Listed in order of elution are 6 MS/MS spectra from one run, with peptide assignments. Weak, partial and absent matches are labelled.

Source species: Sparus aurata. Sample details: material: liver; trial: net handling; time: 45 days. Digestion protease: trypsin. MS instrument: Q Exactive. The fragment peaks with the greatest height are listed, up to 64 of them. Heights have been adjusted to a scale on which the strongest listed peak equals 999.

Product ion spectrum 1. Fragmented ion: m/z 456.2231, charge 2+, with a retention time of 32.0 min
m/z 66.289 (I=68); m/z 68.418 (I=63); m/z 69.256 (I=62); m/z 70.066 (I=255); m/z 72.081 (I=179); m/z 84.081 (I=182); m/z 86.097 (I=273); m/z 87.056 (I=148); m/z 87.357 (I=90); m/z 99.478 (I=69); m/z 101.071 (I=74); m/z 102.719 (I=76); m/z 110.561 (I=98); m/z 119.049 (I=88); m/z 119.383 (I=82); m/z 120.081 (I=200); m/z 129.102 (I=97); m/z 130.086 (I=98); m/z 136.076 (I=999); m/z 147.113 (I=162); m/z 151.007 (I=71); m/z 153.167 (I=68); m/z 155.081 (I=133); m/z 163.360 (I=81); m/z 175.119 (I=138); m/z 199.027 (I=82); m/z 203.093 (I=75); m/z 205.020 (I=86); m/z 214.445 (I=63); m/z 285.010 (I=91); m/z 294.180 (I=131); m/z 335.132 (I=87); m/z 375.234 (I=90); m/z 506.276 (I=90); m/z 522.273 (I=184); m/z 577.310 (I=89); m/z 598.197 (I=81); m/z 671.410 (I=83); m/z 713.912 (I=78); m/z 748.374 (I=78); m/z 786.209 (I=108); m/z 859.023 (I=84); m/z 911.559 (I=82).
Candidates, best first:
1. YGNAMSIR	very strong
Formula: C38H62N12O12S
Precursor error: -1.6 ppm
Explained intensity: 36%
Cleavages seen: 5 of 7
Protein's organism: Sparus aurata
Neutral mass: 910.432 Da
Annotated peaks:
  86.097 L/I immonium
  87.056 N immonium
  136.076 Y immonium
  175.119 y1
  335.132 b3
  375.234 y3
  506.276 y4
  577.310 y5
  748.374 y7

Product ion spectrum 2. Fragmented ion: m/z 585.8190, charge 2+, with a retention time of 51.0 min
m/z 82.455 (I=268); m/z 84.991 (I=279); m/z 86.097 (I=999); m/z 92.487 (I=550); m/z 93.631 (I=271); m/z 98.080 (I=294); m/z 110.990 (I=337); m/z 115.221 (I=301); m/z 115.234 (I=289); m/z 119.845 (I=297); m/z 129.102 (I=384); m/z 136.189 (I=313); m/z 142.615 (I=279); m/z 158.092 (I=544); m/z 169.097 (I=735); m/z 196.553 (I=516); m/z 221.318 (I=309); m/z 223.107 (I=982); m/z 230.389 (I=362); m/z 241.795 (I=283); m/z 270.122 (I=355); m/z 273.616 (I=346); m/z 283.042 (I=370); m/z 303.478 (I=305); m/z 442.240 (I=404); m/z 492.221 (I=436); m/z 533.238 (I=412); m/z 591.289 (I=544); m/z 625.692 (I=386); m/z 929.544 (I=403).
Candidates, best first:
1. NAPALLVAC[Carbamidomethyl]NK	weak
Neutral mass: 1169.623 Da
Annotated peaks:
  86.097 L/I immonium
  129.102 y1-H2O
  158.092 a2
  492.221 y4
  591.289 y5

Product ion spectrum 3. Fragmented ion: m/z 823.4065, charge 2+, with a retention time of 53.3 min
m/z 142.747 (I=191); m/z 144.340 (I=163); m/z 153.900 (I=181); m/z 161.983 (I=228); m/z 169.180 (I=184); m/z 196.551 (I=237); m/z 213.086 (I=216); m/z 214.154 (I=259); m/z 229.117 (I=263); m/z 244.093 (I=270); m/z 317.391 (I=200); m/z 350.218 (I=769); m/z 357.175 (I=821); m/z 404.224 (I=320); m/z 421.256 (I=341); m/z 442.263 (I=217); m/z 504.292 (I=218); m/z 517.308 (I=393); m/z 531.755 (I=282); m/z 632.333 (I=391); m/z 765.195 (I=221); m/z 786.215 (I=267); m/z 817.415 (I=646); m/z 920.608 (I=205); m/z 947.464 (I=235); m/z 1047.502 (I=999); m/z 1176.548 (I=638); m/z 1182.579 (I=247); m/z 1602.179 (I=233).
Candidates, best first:
1. IDQLETENADLQTR	very strong
Formula: C67H112N20O28
Precursor error: +1.8 ppm
Explained intensity: 48%
Cleavages seen: 8 of 13
Neutral mass: 1644.798 Da
Annotated peaks:
  229.117 b2
  244.093 internal DQ
  357.175 b3
  404.224 y3
  517.308 y4
  632.333 y5
  817.415 y7
  1047.502 y9
  1176.548 y10

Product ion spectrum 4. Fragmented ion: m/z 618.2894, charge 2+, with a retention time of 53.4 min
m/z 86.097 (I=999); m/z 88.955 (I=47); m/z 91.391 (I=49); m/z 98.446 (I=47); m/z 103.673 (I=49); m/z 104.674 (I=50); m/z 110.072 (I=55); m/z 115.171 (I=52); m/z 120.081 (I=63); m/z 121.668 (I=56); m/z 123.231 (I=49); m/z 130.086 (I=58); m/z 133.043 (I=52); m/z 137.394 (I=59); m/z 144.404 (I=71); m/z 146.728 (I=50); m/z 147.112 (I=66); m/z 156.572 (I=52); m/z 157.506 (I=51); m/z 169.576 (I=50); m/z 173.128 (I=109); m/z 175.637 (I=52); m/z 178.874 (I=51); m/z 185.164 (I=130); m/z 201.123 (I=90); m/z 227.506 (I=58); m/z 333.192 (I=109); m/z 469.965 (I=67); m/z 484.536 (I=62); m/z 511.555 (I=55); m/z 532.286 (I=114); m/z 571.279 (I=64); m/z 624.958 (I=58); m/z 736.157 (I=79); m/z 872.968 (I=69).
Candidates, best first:
1. ISDEC[Carbamidomethyl]VAQWK	strong
Formula: C53H82N14O18S
Precursor error: -0.8 ppm
Explained intensity: 50%
Cleavages seen: 4 of 9
Protein's organism: Sparus aurata
Neutral mass: 1234.564 Da
Annotated peaks:
  86.097 L/I immonium
  130.086 y1-NH3
  133.043 C(cam) immonium
  147.112 y1
  173.128 a2
  201.123 b2
  333.192 y2
  532.286 y4

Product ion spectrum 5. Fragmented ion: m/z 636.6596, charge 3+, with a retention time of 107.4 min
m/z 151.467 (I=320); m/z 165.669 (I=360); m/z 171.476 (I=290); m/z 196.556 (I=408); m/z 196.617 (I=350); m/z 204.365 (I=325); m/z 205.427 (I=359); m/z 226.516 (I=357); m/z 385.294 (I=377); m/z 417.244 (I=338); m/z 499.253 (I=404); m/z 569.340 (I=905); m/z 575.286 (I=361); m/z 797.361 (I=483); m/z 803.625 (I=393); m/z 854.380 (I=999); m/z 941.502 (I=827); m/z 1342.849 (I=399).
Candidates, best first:
1. RLALDVGSELGC[Carbamidomethyl]SDFIR	strong
Formula: C81H134N24O27S
Precursor error: -0.1 ppm
Explained intensity: 39%
Cleavages seen: 4 of 16
Protein's organism: Sparus aurata
Neutral mass: 1906.957 Da
Annotated peaks:
  569.340 b5
  797.361 y6
  854.380 y7
  941.502 b9

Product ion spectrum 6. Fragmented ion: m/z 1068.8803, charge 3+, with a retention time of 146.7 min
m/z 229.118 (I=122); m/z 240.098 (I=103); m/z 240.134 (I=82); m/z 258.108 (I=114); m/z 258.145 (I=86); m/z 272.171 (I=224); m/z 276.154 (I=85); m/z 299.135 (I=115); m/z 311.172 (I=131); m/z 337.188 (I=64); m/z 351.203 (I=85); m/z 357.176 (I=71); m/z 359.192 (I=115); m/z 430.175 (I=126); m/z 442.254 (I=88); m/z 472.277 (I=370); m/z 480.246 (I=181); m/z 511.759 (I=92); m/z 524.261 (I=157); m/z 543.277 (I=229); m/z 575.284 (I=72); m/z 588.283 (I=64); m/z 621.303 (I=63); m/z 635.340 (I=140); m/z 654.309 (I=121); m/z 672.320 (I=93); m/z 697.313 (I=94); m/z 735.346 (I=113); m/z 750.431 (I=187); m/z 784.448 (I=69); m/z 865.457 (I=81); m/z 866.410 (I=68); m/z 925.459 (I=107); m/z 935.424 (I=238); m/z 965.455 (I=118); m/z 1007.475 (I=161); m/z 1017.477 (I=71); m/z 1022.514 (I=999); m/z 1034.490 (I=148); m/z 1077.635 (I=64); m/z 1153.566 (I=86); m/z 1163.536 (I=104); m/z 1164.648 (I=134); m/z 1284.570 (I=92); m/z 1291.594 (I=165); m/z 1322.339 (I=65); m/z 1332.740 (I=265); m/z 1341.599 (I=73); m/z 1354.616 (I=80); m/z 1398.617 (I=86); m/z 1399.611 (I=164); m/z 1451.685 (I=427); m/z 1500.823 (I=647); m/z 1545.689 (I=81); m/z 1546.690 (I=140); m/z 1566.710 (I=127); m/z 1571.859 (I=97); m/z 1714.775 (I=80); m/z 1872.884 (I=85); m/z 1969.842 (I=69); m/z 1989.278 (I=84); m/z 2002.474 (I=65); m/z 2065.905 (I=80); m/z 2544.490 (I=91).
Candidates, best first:
1. AAPAPAEAAEQPAVTEEAPAPASLVDLLYWR	strong
Formula: C145H222N36O46
Precursor error: +1.6 ppm
Explained intensity: 23%
Cleavages seen: 10 of 30
Protein's organism: Sparus aurata
Neutral mass: 3203.619 Da
Annotated peaks:
  240.134 b3
  311.172 b4
  337.188 internal APAP
  524.261 y3
  750.431 y5
  865.457 y6
  1007.475 b11
  1164.648 y9
  1332.740 y11
  1500.823 y13
  1571.859 y14
  1872.884 b20